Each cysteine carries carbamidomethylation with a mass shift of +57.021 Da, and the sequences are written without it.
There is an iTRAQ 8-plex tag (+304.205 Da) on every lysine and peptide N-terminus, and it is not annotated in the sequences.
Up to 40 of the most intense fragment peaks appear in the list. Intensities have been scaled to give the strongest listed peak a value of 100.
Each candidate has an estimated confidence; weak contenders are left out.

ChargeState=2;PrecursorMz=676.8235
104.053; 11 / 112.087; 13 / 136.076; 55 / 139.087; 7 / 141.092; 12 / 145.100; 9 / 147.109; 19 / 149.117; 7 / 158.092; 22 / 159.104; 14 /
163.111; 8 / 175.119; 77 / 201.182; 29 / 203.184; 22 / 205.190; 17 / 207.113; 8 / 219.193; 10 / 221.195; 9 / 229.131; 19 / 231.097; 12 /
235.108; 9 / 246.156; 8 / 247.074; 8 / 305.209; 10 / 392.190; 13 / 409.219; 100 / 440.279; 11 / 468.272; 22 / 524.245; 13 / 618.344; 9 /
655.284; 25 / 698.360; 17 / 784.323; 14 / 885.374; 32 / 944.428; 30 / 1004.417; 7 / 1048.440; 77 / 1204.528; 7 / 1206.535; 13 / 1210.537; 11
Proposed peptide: YTEMDYAR
Estimated confidence: high
PTMs: only the fixed ones
Precursor error: -4.5 ppm
Explained intensity: 65%
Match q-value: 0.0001
Neutral mass: 1351.632 Da
Peak annotations:
* 104.053 = imm M
* 112.087 = imm R-NH3
* 136.076 = imm Y
* 158.092 = y(1)-NH3
* 175.119 = y(1)
* 207.113 = YA-CO internal
* 229.131 = y(2)-NH3
* 231.097 = TE internal
* 235.108 = YA internal
* 246.156 = y(2)
* 247.074 = MD internal
* 305.209 = tag ion
* 392.190 = y(3)-NH3
* 409.219 = y(3)
* 440.279 = a(1)
* 468.272 = b(1)
* 524.245 = y(4)
* 655.284 = y(5)
* 698.360 = b(3)
* 784.323 = y(6)
* 885.374 = y(7)
* 944.428 = b(5)

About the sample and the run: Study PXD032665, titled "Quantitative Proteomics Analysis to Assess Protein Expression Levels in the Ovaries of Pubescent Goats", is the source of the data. The analysed material came from Capra hircus. Experimental condition: strain: Anhui white goat; material: ovary; itraq mix: prepubertal and pubertal ovaries. The proteins had been digested by trypsin. Mass spectrometer used: Q Exactive HF.